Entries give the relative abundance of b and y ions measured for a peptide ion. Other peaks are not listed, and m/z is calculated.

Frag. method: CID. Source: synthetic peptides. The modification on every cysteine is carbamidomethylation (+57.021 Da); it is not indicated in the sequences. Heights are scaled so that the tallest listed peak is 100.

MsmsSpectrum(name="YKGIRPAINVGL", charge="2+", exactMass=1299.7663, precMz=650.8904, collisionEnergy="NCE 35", ions=[(288.192, 2, "y3"), (292.166, 6, "b2"), (402.235, 3, "y4"), (450.277, 2, "b8^2"), (462.271, 2, "b4"), (505.311, 1, "y10^2"), (507.298, 24, "b9^2"), (556.832, 100, "b10^2"), (569.359, 4, "y11^2"), (585.343, 33, "b11^2"), (586.356, 17, "y6"), (618.372, 15, "b5"), (683.409, 7, "y7"), (786.462, 3, "b7"), (839.510, 6, "y8"), (899.546, 20, "b8"), (952.594, 1, "y9"), (1009.615, 27, "y10"), (1013.589, 11, "b9"), (1112.657, 2, "b10")])

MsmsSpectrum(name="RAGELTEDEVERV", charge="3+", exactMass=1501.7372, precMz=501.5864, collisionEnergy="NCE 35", ions=[(228.146, 2, "b2"), (251.653, 4, "y4^2"), (274.187, 20, "y2"), (285.167, 5, "b3"), (314.674, 10, "b6^2"), (316.174, 4, "y5^2"), (373.688, 16, "y6^2"), (379.196, 9, "b7^2"), (403.230, 68, "y3"), (414.210, 9, "b4"), (436.709, 16, "b8^2"), (438.209, 15, "y7^2"), (488.733, 9, "y8^2"), (527.294, 14, "b5"), (545.275, 2, "y9^2"), (550.765, 43, "b10^2"), (609.796, 1, "y10^2"), (615.286, 31, "b11^2"), (628.341, 18, "b6"), (631.341, 14, "y5"), (638.307, 3, "y11^2"), (673.825, 3, "y12^2"), (693.336, 100, "b12^2"), (746.368, 18, "y6"), (757.384, 24, "b7"), (872.411, 4, "b8"), (875.411, 4, "y7"), (1001.453, 6, "b9")])

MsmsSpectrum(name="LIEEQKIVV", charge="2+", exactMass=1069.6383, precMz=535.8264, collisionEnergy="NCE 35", ions=[(217.155, 19, "y2"), (227.175, 12, "b2"), (356.218, 4, "b3"), (371.211, 2, "b6^2"), (422.742, 4, "y7^2"), (427.753, 30, "b7^2"), (458.334, 5, "y4"), (477.287, 100, "b8^2"), (479.284, 2, "y8^2"), (485.261, 5, "b4"), (586.392, 5, "y5"), (613.319, 9, "b5"), (715.435, 8, "y6"), (741.414, 9, "b6"), (844.477, 36, "y7"), (854.498, 61, "b7"), (953.567, 33, "b8")])

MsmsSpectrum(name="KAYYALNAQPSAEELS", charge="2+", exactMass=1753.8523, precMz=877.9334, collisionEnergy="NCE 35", ions=[(363.203, 2, "b3"), (477.219, 1, "y4"), (526.266, 5, "b4"), (597.303, 6, "b5"), (704.349, 5, "b13^2"), (710.387, 20, "b6"), (732.341, 81, "y7"), (768.870, 43, "b14^2"), (824.430, 10, "b7"), (825.412, 77, "b15^2"), (860.400, 21, "y8"), (895.467, 19, "b8"), (931.437, 5, "y9"), (1023.526, 100, "b9"), (1045.480, 13, "y10"), (1120.579, 2, "b10"), (1158.564, 5, "y11"), (1207.611, 4, "b11"), (1229.601, 3, "y12"), (1278.648, 9, "b12"), (1392.664, 2, "y13"), (1407.690, 6, "b13"), (1536.733, 3, "b14")])

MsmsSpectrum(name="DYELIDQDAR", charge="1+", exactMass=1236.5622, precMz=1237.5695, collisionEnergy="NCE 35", ions=[(408.140, 1, "b3"), (489.242, 19, "y4"), (521.224, 3, "b4"), (604.269, 2, "y5"), (717.353, 1, "y6"), (830.437, 16, "y7"), (959.479, 2, "y8"), (992.421, 2, "b8"), (1063.458, 5, "b9"), (1122.543, 100, "y9")])

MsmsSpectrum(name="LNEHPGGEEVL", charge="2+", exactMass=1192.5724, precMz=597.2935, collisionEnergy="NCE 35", ions=[(228.134, 2, "b2"), (231.170, 6, "y2"), (357.177, 4, "b3"), (360.213, 1, "y3"), (482.212, 15, "b9^2"), (483.730, 3, "y9^2"), (494.236, 12, "b4"), (531.746, 100, "b10^2"), (540.751, 9, "y10^2"), (700.351, 12, "y7"), (705.331, 1, "b7"), (834.374, 5, "b8"), (837.410, 6, "y8"), (963.417, 25, "b9"), (966.453, 4, "y9"), (1062.485, 12, "b10")])

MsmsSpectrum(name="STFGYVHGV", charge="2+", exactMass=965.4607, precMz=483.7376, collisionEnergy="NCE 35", ions=[(175.108, 1, "y2"), (189.087, 29, "b2"), (312.167, 8, "y3"), (336.155, 4, "b3"), (389.698, 93, "y7^2"), (393.177, 9, "b4"), (396.687, 3, "b7^2"), (411.235, 25, "y4"), (425.198, 23, "b8^2"), (440.222, 8, "y8^2"), (556.240, 10, "b5"), (574.298, 17, "y5"), (631.320, 55, "y6"), (655.309, 3, "b6"), (778.388, 100, "y7"), (792.367, 2, "b7"), (849.389, 3, "b8")])